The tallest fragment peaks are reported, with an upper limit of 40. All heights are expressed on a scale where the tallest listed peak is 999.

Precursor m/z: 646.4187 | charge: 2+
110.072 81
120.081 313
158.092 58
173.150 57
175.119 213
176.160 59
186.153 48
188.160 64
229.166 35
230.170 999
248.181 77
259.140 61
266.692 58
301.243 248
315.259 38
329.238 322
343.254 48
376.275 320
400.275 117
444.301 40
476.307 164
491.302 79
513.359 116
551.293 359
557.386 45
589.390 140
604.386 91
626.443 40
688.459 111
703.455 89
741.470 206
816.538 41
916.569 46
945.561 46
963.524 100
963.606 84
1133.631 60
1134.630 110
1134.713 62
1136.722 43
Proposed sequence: (tmt)-VFIVIDK(tmt) (0.99)
Mods: a TMT 6/10/11-plex tag on the N-terminus and a TMT 6/10/11-plex tag on K7
Chemical formula: C57[13C]8H108N10[15N]2O14
Monoisotopic mass: 1290.8317 Da
Precursor error: -6.9 ppm
Share of listed intensity explained: 58%
Backbone bonds with an ion: 6 of 6
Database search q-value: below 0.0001
Species: Equus caballus
Residues whose order the peaks leave open: none
Matched peaks:
ion	m/z
y1 +K(tmt)	376.275
y2 +D	491.302
y3 +I	604.386
y4 +V	703.455
y5 +I	816.538
y6 +F	963.606
b1 +(tmt)-V	329.238
b2 +F	476.307
b3 +I	589.390
b4 +V	688.459
b6 +ID	916.569
a1	301.243
immonium F	120.081
tag ion	230.170
Further peaks fit a co-eluting peptide: (tmt)-VALLDFGATR, charge 2, m/z 646.38; its peaks: y1 175.119, b2 400.275, b3 513.359, y5 551.293, b4 626.443, b5 741.470, b7 945.561, y9 963.524

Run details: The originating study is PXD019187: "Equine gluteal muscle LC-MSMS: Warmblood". The sample derives from Equus caballus. Experimental condition: strain: Warmblood; material: gluteus medius muscle; mixed groups: myofibrillar myopathy and control horses in one TMT10 set; extract: RIPA buffer protein extract, tryptic peptides. The digestion used trypsin. The instrument was Q Exactive HF.